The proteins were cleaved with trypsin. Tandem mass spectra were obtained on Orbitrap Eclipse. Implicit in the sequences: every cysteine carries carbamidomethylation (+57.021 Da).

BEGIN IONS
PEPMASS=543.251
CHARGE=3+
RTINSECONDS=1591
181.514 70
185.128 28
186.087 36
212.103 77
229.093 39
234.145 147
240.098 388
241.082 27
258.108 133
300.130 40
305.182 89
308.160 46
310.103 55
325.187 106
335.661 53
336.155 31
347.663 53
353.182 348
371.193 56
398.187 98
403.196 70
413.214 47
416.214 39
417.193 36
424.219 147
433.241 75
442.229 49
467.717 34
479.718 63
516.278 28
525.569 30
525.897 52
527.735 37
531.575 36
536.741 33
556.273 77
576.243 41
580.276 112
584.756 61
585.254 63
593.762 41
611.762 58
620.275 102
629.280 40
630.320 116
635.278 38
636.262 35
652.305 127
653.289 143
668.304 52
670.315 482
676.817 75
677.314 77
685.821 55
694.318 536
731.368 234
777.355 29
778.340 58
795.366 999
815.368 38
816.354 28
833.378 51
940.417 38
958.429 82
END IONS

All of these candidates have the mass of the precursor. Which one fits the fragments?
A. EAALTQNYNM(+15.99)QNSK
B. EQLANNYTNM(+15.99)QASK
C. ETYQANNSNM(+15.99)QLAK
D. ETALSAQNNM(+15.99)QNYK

The answer is B. b and y ions matched: 1 for A, 20 for B, 0 for C and 1 for D.

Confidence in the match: almost certain, 99%
Annotated peaks:
795.37  y7
694.32  y6
670.32  b6
240.10  b2-H2O
353.18  b3-H2O
731.37  y7-CH4SO
234.15  y2
424.22  b4-H2O
653.29  b6-NH3
258.11  b2
652.31  b6-H2O
630.32  y6-CH4SO
580.28  y5
620.28  y11-H2O++
398.19  y7++
305.18  y3
958.43  y8
677.31  y12-NH3++
556.27  b5
433.24  y4
676.82  y12-H2O++
479.72  y8++
585.25  y10-NH3++
584.76  y10-H2O++
778.34  y7-NH3
371.19  b3
685.82  y12++
347.66  y6++
833.38  b7
442.23  b4
413.21  int LANN
593.76  y10++
300.13  int ANN
629.28  y11++
416.21  y4-NH3
229.09  int NN
815.37  b7-H2O
940.42  y8-H2O
527.74  y9-H2O++
186.09  int AN
536.74  y9++
777.36  y7-H2O
185.13  int LA
816.35  b7-NH3
516.28  y5-CH4SO
241.08  b2-NH3